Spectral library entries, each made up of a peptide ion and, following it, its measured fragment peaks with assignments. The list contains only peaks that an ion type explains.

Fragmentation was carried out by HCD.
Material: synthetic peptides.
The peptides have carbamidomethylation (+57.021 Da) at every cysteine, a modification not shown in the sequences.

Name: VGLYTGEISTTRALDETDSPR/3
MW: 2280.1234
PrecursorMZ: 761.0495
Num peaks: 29
136.076 8 Imm-Y
157.097 5 b2+
249.160 5 internal LY-CO
270.181 21 b3+
277.155 3 internal LY
334.174 3 internal GLY
359.204 10 y3+
405.250 12 a4+
433.244 4 b4+
506.297 2 a5+
516.280 4 b5-H2O+
534.293 3 b5+
630.808 2 y11++
671.321 4 y18+++
681.337 4 y12++
704.319 8 y6+
720.355 2 b7+
724.853 20 y13++
755.044 18 p-H2O+++
781.394 19 y14++
819.349 4 y7+
845.917 9 y15++
874.427 67 y16++
915.942 3 y17-H2O++
924.952 100 y17++
997.473 4 y18-H2O++
1006.484 66 y18++
1063.021 8 y19++
1091.536 25 y20++
Certainty: very high

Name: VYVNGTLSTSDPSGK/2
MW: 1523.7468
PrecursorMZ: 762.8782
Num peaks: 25
136.076 12 Imm-Y
235.143 56 a2+
263.138 100 b2+
362.208 33 b3+
388.217 57 y4+
434.205 9 internal YVNG
476.252 18 b4+
590.281 16 y6+
616.310 12 b6-H2O+
617.287 9 b6-NH3+
622.812 16 y13-H2O++
631.810 68 y13++
691.327 16 y7+
713.345 29 y14++
729.390 10 b7-H2O+
747.404 14 b7+
753.873 85 p-H2O++
778.358 68 y8+
891.433 45 y9+
992.488 18 y10+
1049.499 52 y11+
1137.553 23 b11+
1163.546 91 y12+
1245.591 9 y13-NH3+
1262.617 47 y13+
Certainty: very high

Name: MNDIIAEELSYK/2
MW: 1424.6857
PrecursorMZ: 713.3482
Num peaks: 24
104.053 10 Imm-M
229.063 5 b2-NH3+
230.076 5 internal ND
246.090 22 b2+
310.175 4 y2+
343.160 9 internal NDI
344.090 4 b3-NH3+
361.116 70 b3+
397.207 10 y3+
446.205 27 a4+
456.244 6 internal NDII
457.173 9 b4-NH3+
474.200 35 b4+
510.291 5 y4+
559.289 5 a5+
587.285 9 b5+
639.334 10 y5+
704.342 6 p-H2O++
768.375 19 y6+
839.412 82 y7+
952.496 100 y8+
1065.581 17 y9+
1180.605 33 y10+
1294.648 12 y11+
Certainty: very high

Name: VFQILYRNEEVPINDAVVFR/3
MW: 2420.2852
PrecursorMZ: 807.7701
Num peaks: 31
120.081 15 Imm-F
175.119 7 y1+
183.149 29 internal PI-CO
211.144 11 internal PI
219.149 25 a2+
247.144 14 b2+
276.134 12 internal FQ
322.187 5 y2+
325.187 5 internal PIN
375.203 28 b3+
421.256 7 y3+
440.213 6 internal PIND
488.287 8 b4+
515.788 41 y9++
520.324 8 y4+
582.318 4 b9++
591.362 29 y5+
706.389 13 y6+
820.432 53 y7+
910.971 14 y15++
933.517 18 y8+
967.514 20 y16++
1024.053 19 y17++
1030.569 100 y9+
1079.576 5 y18-NH3++
1088.082 16 y18++
1129.637 7 y10+
1264.669 5 a10+
1292.665 43 b10+
1363.740 8 a11+
1391.732 26 b11+
Certainty: very high